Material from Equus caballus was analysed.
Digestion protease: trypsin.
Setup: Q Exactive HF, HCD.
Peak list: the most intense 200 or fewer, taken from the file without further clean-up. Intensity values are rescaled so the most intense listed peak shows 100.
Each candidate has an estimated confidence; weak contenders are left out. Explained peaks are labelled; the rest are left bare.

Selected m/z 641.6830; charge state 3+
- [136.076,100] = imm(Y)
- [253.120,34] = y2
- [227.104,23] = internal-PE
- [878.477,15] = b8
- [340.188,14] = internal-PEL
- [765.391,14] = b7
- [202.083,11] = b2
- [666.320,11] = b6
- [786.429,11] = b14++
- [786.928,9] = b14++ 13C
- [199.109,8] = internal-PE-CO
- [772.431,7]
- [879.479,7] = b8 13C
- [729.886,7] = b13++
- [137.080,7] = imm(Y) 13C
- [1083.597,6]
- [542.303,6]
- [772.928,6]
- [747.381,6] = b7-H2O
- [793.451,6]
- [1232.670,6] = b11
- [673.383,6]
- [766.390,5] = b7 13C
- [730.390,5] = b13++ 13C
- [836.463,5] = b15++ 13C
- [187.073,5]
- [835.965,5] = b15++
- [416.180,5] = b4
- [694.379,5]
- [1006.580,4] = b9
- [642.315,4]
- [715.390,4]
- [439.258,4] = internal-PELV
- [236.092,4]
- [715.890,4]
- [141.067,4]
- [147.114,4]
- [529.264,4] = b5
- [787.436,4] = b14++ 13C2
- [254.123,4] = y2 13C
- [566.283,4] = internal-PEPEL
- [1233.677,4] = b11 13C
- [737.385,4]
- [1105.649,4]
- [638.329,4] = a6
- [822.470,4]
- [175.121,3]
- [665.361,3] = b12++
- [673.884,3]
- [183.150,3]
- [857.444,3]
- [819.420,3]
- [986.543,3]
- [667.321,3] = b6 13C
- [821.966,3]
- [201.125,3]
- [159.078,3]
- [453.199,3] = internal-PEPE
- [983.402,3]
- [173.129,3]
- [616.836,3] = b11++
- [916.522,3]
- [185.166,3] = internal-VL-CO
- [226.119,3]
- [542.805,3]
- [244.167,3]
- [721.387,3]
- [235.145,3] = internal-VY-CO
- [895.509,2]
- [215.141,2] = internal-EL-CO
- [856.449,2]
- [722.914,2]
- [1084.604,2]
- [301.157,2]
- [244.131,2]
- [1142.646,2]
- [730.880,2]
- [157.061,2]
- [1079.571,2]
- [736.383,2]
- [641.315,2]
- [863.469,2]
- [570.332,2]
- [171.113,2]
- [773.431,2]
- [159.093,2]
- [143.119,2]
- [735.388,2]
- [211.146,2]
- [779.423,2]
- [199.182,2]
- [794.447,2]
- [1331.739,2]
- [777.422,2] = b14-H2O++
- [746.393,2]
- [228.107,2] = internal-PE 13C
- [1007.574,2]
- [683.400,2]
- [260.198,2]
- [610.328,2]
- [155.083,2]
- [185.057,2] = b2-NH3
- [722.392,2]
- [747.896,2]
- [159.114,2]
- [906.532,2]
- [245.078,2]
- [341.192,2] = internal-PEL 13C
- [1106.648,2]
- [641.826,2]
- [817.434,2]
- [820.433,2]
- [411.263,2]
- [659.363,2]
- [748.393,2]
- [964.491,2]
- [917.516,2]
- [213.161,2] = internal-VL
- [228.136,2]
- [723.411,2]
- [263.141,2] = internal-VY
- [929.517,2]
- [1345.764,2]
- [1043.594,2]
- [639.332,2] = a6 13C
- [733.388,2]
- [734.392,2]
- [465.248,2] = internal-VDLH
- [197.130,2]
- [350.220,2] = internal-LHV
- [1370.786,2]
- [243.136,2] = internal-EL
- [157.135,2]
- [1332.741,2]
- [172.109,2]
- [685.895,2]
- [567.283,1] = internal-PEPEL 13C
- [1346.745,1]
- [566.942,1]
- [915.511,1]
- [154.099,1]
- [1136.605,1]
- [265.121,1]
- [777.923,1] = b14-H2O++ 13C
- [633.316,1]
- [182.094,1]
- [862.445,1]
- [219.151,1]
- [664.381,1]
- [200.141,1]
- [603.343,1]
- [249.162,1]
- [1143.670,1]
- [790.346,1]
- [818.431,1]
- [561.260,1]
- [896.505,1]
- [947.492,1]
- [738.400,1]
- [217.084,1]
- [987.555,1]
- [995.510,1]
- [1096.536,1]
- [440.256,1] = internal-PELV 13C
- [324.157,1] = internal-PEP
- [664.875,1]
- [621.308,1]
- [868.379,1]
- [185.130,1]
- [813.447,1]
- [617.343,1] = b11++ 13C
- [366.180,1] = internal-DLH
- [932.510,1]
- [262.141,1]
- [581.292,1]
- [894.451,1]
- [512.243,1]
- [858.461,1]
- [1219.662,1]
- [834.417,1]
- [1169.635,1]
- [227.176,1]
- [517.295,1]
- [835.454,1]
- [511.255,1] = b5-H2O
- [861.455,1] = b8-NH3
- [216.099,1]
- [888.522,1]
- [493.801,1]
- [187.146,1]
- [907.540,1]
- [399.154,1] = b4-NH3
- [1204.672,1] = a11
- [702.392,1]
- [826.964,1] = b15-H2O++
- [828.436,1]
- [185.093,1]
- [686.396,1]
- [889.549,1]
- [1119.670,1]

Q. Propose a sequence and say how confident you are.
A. SNVDLHVLKPEPELVYA (almost certain, 99%)

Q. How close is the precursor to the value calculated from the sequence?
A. The expected m/z is 641.6789, making the error +6.4 ppm.

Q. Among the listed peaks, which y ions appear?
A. y2.

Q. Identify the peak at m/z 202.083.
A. You are looking at b2 at m/z 202.083, which corresponds to the first 2 residues (SN), charge 1+.